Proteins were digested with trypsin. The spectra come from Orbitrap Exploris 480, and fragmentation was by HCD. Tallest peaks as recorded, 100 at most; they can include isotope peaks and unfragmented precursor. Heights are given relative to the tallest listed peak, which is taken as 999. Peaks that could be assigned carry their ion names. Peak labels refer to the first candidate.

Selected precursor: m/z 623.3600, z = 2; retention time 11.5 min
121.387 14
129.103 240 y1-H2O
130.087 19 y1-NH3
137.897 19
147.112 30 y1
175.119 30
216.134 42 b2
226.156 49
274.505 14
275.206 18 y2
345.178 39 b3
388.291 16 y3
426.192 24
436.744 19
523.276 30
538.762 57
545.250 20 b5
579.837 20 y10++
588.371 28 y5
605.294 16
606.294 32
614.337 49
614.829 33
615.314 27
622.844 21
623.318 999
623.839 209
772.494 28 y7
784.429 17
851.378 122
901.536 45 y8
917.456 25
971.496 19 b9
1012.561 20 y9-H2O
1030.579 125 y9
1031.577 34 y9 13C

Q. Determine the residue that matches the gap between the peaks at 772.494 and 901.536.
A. With a residue mass of 129.043, glutamate (E) matches the gap of 129.042.

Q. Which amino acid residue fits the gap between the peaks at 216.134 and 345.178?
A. Gap 129.044: glutamate (E), residue mass 129.043.

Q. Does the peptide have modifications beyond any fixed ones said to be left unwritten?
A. The answer is no.

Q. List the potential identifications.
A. SKEEAIAELKK, confident

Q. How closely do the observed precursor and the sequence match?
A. The error is +6.3 ppm, given a calculated m/z of 623.3561.

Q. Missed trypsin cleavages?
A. 2, after K2 and K10.

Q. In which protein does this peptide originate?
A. HD domain-containing protein (GFC01_12350, A0A6N7ISJ7, Desulfofundulus thermobenzoicus), residues 148 to 158.